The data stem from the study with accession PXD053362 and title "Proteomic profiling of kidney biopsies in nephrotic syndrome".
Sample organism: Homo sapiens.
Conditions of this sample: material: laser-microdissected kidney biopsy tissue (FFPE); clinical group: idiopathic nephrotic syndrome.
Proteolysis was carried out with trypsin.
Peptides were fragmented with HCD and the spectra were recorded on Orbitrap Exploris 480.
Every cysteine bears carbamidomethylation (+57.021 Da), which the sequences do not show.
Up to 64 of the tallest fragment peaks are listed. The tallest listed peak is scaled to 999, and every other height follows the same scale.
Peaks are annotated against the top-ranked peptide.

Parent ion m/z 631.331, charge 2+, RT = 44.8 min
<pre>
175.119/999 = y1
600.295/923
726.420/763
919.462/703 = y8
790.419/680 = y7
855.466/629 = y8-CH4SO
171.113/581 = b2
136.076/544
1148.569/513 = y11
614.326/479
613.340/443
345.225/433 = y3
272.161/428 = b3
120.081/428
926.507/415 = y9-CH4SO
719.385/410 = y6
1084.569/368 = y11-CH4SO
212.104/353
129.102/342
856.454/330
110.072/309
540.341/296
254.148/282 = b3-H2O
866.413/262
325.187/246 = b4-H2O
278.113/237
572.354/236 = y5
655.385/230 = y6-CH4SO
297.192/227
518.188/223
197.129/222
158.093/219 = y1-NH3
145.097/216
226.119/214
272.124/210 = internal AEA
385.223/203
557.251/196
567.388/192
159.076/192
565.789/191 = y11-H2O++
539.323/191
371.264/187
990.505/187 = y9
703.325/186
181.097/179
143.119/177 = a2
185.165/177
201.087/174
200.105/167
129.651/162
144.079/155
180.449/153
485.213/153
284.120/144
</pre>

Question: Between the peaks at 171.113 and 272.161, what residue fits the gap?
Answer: Peak-to-peak difference 101.048; matches threonine (T), residue mass 101.048.

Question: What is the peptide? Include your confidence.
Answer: IGTAEAM(ox)NLGIR [99%]

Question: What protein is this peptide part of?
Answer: 3-hydroxyisobutyrate dehydrogenase, mitochondrial (HIBADH, P31937), residues 221 to 232.

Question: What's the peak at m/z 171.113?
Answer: m/z 171.113 is b2: the first 2 residues (IG), charge 1+.